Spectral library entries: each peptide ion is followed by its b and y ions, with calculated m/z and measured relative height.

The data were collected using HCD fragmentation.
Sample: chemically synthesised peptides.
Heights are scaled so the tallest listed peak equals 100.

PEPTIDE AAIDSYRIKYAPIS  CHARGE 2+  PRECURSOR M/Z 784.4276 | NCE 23
* (143.081 2) b2+
* (219.134 3) y2+
* (256.166 5) b3+
* (316.187 100) y3+
* (371.193 5) b4+
* (387.224 29) y4+
* (458.225 2) b5+
* (550.287 10) y5+
* (555.819 2) y9++
* (591.319 5) b10++
* (599.335 20) y10++
* (626.838 13) b11++
* (656.848 7) y11++
* (675.364 15) b12++
* (678.382 5) y6+
* (713.390 15) y12++
* (731.906 73) b13++
* (748.909 2) y13++
* (777.389 7) b7+
* (791.466 2) y7+
* (890.473 7) b8+
* (947.567 2) y8+
* (1018.568 22) b9+
* (1110.631 3) y9+
* (1181.631 21) b10+
* (1197.663 3) y10+
* (1252.668 59) b11+
* (1312.690 5) y11+

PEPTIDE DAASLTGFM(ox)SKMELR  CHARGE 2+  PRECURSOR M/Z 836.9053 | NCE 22
* (175.119 20) y1+
* (258.108 20) b3+
* (288.203 80) y2+
* (345.140 20) b4+
* (548.286 20) y4+
* (559.272 20) b6+
* (608.297 40) y10++
* (664.839 40) y11++
* (708.355 80) y12++
* (743.873 40) y13++
* (763.413 20) y6+
* (779.392 100) y14++
* (910.448 20) y7+
* (1057.517 20) y8+
* (1114.538 80) y9+
* (1215.586 100) y10+
* (1328.670 20) y11+
* (1385.608 40) b13+

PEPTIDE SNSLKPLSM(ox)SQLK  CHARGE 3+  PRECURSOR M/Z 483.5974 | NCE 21
* (147.113 2) y1+
* (202.082 27) b2+
* (289.114 4) b3+
* (311.665 2) y5++
* (355.181 6) y6++
* (460.250 7) y8++
* (475.287 8) y4+
* (524.297 29) y9++
* (580.839 16) y10++
* (622.323 6) y5+
* (624.355 100) y11++
* (681.376 7) y12++
* (709.355 8) y6+
* (740.430 1) b7+
* (919.492 12) y8+

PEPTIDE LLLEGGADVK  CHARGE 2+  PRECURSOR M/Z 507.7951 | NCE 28
* (147.113 3) y1+
* (227.175 59) b2+
* (246.181 12) y2+
* (340.259 7) b3+
* (361.208 2) y3+
* (394.711 11) y8++
* (451.253 2) y9++
* (469.302 3) b4+
* (489.267 3) y5+
* (546.288 36) y6+
* (675.331 43) y7+
* (769.409 2) b8+
* (788.415 100) y8+
* (901.499 11) y9+